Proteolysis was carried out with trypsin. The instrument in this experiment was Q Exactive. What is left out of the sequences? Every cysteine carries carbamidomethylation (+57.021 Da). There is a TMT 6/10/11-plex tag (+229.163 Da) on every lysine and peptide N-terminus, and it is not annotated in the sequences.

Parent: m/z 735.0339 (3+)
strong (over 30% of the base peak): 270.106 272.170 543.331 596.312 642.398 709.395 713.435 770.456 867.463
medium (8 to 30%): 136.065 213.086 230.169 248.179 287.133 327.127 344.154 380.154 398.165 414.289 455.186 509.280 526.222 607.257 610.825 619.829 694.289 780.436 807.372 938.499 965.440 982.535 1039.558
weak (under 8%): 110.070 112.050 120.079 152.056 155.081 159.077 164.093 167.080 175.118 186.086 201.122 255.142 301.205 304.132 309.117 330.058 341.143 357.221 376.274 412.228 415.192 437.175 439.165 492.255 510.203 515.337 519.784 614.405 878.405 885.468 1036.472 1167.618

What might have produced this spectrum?
ALEVAGPDGQASAISPAS[Phospho]PR (prob. 99%)

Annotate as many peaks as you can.
155.081 = int. GP, 159.077 = int. AS, 175.118 = y1, 186.086 = int. GQ, 201.122 = int. IS, 213.086 = int. PD, 230.169 = cleaved tag, 255.142 = y2-NH3, 270.106 = int. GPD, 272.170 = y2, 287.133 = int. QAS, 301.205 = b1, 304.132 = y5^2, 327.127 = int. GPDG, 341.143 = int. AGPD, 344.154 = int. GQAS, 398.165 = int. PDGQ, 412.228 = y4-H3PO4, 414.289 = b2, 439.165 = y3, 509.280 = y5-H3PO4, 510.203 = y4, 515.337 = a3, 543.331 = b3, 596.312 = y6-H3PO4, 607.257 = y5, 614.405 = a4, 642.398 = b4, 694.289 = y6, 709.395 = y7-H3PO4, 713.435 = b5, 770.456 = b6, 780.436 = y8-H3PO4, 807.372 = y7, 867.463 = y9-H3PO4, 878.405 = y8, 938.499 = y10-H3PO4, 965.440 = y9, 982.535 = b8, 1036.472 = y10, 1039.558 = b9, 1167.618 = b10

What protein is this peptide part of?
Break repair meiotic recombinase recruitment factor 1 (BRME1, Q0VDD7), residues 353 to 372.

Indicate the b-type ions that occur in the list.
b1, b2, b3, b4, b5, b6, b8, b9 and b10.

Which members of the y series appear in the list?
y1, y2, y3, y4, y5, y6, y7, y8, y9 and y10.